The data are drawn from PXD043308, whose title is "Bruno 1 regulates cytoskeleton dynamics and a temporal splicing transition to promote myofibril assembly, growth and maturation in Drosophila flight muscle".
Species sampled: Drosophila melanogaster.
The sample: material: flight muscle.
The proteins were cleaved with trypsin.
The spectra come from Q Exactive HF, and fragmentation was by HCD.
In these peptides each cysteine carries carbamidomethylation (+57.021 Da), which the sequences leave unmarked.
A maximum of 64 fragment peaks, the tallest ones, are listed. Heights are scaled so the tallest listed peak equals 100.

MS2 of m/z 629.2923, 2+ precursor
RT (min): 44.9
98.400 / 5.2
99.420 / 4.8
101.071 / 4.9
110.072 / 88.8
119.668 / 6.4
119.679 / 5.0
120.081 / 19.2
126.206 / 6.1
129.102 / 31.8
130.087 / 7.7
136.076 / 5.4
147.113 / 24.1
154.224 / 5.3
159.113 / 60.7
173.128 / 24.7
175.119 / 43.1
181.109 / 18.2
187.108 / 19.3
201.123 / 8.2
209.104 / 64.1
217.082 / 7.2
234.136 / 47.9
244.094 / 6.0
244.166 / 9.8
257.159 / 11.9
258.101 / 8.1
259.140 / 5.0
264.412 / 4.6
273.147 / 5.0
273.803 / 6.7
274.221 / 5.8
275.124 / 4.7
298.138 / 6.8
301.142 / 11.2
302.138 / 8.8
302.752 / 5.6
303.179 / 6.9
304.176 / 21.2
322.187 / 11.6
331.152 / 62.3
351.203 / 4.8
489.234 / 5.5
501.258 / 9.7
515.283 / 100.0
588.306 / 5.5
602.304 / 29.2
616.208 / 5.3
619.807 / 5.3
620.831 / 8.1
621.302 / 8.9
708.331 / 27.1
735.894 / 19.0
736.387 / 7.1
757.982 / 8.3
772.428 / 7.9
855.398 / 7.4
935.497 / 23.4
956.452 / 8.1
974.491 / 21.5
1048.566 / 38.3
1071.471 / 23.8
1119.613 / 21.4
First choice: SVDTFSGPEYR, high
Modified residues: none
Elemental formula: C55H80N14O20
Calculated monoisotopic mass: 1256.5673 Da
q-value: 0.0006
Labelled peaks: a2+ (159.113) | y1+ (175.119) | y6+ (708.331) | y9+ (1071.471) | b2+ (187.108) | imm(F) (120.081) | y5+ (621.302) | b3+ (302.138) | y8+ (956.452) | y7+ (855.398) | imm(Y) (136.076)
Another precursor seems to contribute: HALYALVGEQR/2 at m/z 628.84, with b2+ (209.104) | y2+ (303.179) | b3+ (322.187) | y5+ (588.306) | y7+ (772.428) | y8+ (935.497) | y10+ (1119.613)